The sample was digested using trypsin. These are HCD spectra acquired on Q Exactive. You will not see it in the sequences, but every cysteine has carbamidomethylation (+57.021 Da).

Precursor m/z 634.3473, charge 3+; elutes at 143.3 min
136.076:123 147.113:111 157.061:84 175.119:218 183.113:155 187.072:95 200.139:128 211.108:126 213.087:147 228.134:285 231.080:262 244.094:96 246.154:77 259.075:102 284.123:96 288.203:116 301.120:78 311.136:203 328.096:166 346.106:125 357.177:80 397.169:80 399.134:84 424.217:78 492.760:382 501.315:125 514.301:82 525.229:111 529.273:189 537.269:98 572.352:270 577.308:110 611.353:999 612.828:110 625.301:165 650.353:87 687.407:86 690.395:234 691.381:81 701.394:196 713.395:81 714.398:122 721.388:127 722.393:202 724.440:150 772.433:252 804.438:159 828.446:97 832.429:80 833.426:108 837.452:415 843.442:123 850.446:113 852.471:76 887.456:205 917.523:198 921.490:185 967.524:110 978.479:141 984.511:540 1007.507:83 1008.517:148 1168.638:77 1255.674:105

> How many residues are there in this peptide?
Residue count: 18.

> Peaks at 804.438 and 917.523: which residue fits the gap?
It works out to 113.085, which fits leucine or isoleucine (L/I) (residue mass 113.084).

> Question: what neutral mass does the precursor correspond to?
1900.020 Da. Working: subtract the proton mass 1.00728 from the m/z, then multiply by 3.

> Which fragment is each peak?
175.119 -> y1 | 200.139 -> a2 | 211.108 -> b2-NH3 | 228.134 -> b2 | 284.123 -> int PDA | 288.203 -> y2 | 492.760 -> y9 2+ | 501.315 -> y4 | 572.352 -> y5 | 577.308 -> int PLAHSA | 701.394 -> y6 | 772.433 -> y7 | 804.438 -> b8 | 828.446 -> y16-H2O 2+ | 837.452 -> y16 2+ | 887.456 -> y8 | 917.523 -> b9 | 984.511 -> y9 | 1168.638 -> y11 | 1255.674 -> y12

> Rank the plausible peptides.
{"INPLAHSALPDAEANVIR": 0.99}
Probable co-eluting peptide: EGLDQLPPLER (2+), giving 187.072 -> b2 | 514.301 -> y4 | 611.353 -> y5 | 724.440 -> y6 | 967.524 -> y8